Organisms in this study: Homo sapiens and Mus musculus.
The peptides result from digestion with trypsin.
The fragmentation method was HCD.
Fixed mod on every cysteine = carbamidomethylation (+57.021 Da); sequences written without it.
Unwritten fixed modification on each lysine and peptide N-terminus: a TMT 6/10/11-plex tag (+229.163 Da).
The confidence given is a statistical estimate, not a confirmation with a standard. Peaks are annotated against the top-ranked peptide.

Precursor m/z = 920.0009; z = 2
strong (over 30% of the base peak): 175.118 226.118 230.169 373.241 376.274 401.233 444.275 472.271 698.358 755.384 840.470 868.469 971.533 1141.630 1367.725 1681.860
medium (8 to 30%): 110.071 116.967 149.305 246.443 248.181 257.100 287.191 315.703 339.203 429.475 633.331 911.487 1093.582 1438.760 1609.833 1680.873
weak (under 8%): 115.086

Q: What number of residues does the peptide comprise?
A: Length: 15 residues.

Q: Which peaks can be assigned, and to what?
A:
mz,ion
175.118,y1 +R
633.331,y5
971.533,y8 +PQL
1141.630,y10 +GL
1367.725,y12 +PE
1438.760,y13 +A
287.191,b1 +G
401.233,b2 +N
472.271,b3 +A
698.358,b5 +PE
755.384,b6 +G
868.469,b7 +L
1093.582,b9 +PQ
373.241,a2
444.275,a3
840.470,a7
911.487,parent-NH3 2+
226.118,internal PQ
339.203,internal LPQ
230.169,intact tag

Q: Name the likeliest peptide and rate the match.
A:
* GNAPEGLPQLMEVVR: 99%